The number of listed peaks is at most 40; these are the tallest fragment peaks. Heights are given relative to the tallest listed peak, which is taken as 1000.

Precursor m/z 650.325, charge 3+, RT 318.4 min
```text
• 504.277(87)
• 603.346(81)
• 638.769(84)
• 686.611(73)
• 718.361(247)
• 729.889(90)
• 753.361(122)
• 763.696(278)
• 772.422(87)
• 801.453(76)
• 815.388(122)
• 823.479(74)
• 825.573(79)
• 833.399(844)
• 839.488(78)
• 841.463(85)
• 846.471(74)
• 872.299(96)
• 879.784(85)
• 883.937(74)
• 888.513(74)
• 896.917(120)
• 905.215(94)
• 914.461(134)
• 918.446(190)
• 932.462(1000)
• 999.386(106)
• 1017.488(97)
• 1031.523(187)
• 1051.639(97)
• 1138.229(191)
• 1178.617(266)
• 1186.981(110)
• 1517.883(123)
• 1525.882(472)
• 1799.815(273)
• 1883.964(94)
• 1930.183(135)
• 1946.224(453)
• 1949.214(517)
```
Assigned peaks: y4 (504.277); y5 +V (603.346); y6 +D (718.361); y7 +D (833.399); y8 +V (932.462); y9 +V (1031.523); y10 +F (1178.617); b8 (918.446); b9 +V (1017.488); y7-H2O (815.388); y8-H2O (914.461); b7-H2O (753.361)
Matches:
1) NNVDNITFVVDDVLDTR	90%
Backbone bonds with an ion: 7 of 16
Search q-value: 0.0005
Protein's organism: Physcomitrium patens
Stretches of unproven order: N1-T7, L14-R17

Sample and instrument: The material is from Physcomitrium patens. The proteins were cleaved with trypsin. The mass spectrometer used for acquisition was LTQ Orbitrap Velos.